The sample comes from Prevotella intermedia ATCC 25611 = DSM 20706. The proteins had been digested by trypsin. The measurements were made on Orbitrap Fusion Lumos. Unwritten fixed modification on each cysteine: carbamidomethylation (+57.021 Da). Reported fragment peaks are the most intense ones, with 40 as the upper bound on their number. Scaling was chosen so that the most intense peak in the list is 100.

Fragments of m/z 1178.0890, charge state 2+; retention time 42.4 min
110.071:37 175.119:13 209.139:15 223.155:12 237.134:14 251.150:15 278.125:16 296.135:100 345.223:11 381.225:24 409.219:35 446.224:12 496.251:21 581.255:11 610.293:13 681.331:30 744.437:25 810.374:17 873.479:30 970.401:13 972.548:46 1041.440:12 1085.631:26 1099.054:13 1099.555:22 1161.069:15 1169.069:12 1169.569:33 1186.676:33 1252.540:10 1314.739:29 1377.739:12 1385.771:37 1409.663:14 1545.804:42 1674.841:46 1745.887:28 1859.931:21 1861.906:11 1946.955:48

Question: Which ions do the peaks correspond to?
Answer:
175.119 y1 +R
345.223 y3 +GL
744.437 y7
873.479 y8 +E
972.548 y9 +V
1085.631 y10 +I
1186.676 y11 +T
1314.739 y12 +Q
1385.771 y13 +A
1545.804 y14 +C
1674.841 y15 +E
1745.887 y16 +A
1859.931 y17 +N
1946.955 y18 +S
1099.054 y20^2+ +HL
296.135 b3 +TGH
409.219 b4 +L
496.251 b5 +S
610.293 b6 +N
681.331 b7 +A
810.374 b8 +E
970.401 b9 +C
1041.440 b10 +A
278.125 b3-H2O
1252.540 b12-H2O
381.225 a4
1169.569 p-NH3^2+
223.155 internal-HL-CO
251.150 internal-HL
110.071 imm. H
1099.555 y20^2+ 13C

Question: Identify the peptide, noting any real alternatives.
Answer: {"TGHLSNAECAQTIVENATLGLR": "99%"}

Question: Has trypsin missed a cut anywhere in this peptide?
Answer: There are none.

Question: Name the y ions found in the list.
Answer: y1, y3, y7, y8, y9, y10, y11, y12, y13, y14, y15, y16, y17, y18 and y20.

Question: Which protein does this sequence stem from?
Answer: MBL fold metallo-hydrolase (CTI16_10285, A0A1P8JP65), residues 193 to 214; number of other genes with the same peptide: 4.